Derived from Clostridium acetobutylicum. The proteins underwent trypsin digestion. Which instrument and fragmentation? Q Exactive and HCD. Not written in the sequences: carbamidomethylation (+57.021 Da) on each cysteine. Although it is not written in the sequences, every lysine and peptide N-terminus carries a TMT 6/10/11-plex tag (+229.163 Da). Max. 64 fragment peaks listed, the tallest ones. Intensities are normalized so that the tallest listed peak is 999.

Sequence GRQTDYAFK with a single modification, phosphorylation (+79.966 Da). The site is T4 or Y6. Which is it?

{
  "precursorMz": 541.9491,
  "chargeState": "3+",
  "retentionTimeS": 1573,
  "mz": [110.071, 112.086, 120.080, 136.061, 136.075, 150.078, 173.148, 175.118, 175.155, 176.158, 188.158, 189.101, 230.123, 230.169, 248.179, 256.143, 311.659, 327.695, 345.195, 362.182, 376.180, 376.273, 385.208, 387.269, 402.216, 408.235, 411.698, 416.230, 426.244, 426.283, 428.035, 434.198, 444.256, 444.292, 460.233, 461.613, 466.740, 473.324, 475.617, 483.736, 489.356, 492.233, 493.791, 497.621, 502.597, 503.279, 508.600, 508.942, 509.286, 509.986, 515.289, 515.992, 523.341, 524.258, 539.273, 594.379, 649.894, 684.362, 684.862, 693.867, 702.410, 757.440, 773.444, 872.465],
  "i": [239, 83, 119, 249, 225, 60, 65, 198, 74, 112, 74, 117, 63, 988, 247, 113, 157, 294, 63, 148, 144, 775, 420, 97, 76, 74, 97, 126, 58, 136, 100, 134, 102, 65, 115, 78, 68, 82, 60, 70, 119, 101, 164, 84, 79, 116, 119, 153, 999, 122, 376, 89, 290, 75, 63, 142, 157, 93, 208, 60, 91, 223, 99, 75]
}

The site of modification is T4; the peptide is GRQT(ph)DYAFK. T4 fits b5²⁺ at 434.198, y4 at 757.440 and y5 at 872.465; the alternative, Y6, fails to.

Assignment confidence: secure, 99%
Fragment matches: 509.286 is parent-H3PO4³⁺, 230.169 is intact tag, 376.273 is y1, 385.208 is b5-H3PO4²⁺, 327.695 is b4-H3PO4²⁺, 523.341 is y2, 136.075 is Y immonium, 757.440 is y4, 594.379 is y3, 434.198 is b5²⁺, 120.080 is F immonium, 112.086 is R-NH3 immonium, 872.465 is y5, 466.740 is b6-H3PO4²⁺